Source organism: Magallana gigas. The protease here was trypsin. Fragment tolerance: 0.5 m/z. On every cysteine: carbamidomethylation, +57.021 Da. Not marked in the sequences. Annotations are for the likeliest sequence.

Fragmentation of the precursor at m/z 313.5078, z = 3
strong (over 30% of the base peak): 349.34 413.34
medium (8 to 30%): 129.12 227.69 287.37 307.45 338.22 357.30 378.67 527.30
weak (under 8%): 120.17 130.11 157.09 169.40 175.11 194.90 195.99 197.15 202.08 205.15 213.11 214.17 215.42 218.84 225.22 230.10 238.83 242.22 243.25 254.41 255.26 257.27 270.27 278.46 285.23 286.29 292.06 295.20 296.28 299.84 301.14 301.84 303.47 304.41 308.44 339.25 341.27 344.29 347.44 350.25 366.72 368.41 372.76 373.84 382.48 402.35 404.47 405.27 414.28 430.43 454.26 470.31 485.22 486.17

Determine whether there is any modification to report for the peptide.
The answer is no.

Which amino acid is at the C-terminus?
R, arginine.

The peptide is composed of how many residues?
Its length is 7 residues.

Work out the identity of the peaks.
m/z 175.11: y1
m/z 338.22: y2
m/z 485.22: y3
m/z 349.34: y5++
m/z 413.34: y6++
m/z 242.22: b2
m/z 454.26: b4
m/z 227.69: b4++
m/z 120.17: immonium F
m/z 486.17: y3 iso1

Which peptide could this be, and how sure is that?
IKPDFYR
Estimated confidence: confident, 99%

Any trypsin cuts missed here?
No missed sites.

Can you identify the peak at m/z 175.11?
At m/z 175.11: y1, corresponding to the last residue (R), charge 1+.

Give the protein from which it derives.
mitogen-activated protein kinase (A0A8W8LVH1), residues 6 to 12.

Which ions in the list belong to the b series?
b2 and b4.